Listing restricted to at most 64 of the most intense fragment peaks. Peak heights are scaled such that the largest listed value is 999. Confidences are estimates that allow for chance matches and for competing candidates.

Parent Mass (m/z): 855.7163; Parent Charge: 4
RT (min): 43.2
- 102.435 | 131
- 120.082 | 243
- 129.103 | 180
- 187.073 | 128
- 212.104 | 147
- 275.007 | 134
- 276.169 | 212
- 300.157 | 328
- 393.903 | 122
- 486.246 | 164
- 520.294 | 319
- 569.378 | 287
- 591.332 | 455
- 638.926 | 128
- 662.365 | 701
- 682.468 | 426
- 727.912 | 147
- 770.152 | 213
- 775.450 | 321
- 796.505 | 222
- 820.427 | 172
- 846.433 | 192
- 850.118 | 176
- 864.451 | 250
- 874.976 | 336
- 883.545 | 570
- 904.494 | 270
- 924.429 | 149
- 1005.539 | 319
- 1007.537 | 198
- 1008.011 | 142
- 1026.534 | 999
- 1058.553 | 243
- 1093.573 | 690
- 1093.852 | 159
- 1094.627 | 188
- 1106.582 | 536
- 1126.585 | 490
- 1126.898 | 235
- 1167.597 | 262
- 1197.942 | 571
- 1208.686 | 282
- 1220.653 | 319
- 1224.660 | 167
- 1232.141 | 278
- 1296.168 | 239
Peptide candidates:
1. TRVVLINSPNNPTGMVYSKETLTELAAMLTR [90%]
Molecular formula: C148H251N41O47S2; Error: +11.9 ppm; Backbone bonds with an ion: 14 of 30; From protein: Aminotransferase (C3Y92_04630, A0A4P6HJ19); Location: 171-201; Precursor neutral mass: 3418.836 Da; Order taken from the database: T1-L5, P9-N10, P12-T13, G14-L22, M28-L29, T30-R31
Ion assignments:
276.169 → y2
520.294 → y4
591.332 → y5
662.365 → y6
775.450 → y7
904.494 → y8
1005.539 → y9
1007.537 → y18++
1106.582 → y20++
846.433 → y23+++
569.378 → b5
682.468 → b6
796.505 → b7
883.545 → b8
1094.627 → b10
1208.686 → b11
212.104 → int. PN

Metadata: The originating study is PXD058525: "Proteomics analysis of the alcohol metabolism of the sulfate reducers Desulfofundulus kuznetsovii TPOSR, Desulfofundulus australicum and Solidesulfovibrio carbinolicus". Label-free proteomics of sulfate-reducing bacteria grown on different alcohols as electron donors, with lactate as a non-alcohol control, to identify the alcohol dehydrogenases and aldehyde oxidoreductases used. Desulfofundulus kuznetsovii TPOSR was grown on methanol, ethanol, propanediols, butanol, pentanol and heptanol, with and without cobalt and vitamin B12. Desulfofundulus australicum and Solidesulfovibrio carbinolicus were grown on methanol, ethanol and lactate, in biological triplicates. Sample conditions: material: cells; genotype: wild type; treatment: electron donor: ethanol; dose: 20 mM; medium: sulfate basal medium with cobalt and vitamin B12; time: mid-exponential phase. Proteins were proteolysed with trypsin. Mass spectrometer Orbitrap Exploris 480, fragmentation HCD.